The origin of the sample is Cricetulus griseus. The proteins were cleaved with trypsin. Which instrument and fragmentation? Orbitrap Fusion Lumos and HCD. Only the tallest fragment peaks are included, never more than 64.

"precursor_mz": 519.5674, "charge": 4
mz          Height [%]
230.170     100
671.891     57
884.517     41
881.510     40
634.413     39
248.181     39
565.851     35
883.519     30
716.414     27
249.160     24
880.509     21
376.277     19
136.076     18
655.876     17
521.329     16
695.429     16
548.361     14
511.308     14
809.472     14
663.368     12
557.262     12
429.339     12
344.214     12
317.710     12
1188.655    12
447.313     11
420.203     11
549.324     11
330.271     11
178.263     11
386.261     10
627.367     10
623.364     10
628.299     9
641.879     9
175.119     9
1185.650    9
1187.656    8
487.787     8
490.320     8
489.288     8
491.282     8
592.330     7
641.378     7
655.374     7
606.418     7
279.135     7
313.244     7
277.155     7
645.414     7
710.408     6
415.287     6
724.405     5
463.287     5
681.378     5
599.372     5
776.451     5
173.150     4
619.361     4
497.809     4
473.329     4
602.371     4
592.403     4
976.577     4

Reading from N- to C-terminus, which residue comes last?
Lysine, i.e. K.

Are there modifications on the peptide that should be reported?
Yes: a TMT 6/10/11-plex tag on K3, a TMT 6/10/11-plex tag on K8 and a TMT 6/10/11-plex tag on K12.

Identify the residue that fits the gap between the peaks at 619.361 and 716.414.
gap=97.053; residue=proline (P); residue mass=97.053

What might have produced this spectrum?
LYK[TMT6plex]VPDGK[TMT6plex]PENK[TMT6plex]
Assignment confidence: 0.99

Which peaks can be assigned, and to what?
Imm-Y 136.076, whole tag 230.170, a2 249.160, b2 277.155, b3 2+ 317.710, y1 376.277, y2 490.320, y6 2+ 565.851, a3 606.418, y3 619.361, y7 2+ 623.364, internal PDGK[TMT6plex] 627.367, b3 634.413, internal GK[TMT6plex]PE 641.378, y8 2+ 671.891, y4 716.414

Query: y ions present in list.
y1, y2, y3, y4, y6, y7 and y8.